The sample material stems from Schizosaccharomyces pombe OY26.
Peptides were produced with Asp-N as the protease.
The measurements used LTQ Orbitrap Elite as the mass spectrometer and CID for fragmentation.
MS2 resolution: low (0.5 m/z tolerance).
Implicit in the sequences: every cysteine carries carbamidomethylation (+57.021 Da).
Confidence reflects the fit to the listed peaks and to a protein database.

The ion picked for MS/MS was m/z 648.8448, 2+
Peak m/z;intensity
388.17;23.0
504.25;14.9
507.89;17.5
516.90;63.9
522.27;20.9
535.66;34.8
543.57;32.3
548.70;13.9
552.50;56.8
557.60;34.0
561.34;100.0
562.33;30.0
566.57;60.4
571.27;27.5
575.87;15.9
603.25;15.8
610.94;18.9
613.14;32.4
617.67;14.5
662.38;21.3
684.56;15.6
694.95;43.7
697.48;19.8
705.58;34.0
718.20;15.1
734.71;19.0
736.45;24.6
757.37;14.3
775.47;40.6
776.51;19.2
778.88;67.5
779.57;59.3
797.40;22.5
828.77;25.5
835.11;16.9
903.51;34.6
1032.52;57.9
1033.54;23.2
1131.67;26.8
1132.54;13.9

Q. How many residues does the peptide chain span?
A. Residues: 11.

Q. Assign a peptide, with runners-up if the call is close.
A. DGKFLTLQEVF, probability 99%

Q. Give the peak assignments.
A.
ion	m/z
b(5)	561.34
b(9)++	516.90
b(10)++	566.57
b(9)	1032.52
b(7)	775.47
b(8)	903.51
b(5) iso1	562.33
b(10)	1131.67
y(6)	736.45
b(9) iso1	1033.54
b(6)	662.38
y(4)	522.27
b(7) iso1	776.51
y(4)-H2O	504.25
b(7)-H2O	757.37
b(10) iso1	1132.54

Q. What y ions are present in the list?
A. y4 and y6.

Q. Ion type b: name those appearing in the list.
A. b5, b6, b7, b8, b9 and b10.

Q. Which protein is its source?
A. AMP deaminase (ada1, P50998), residues 351 to 361.

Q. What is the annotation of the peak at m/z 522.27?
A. m/z 522.27 corresponds to y(4), i.e. the last 4 residues (QEVF), charge 1+.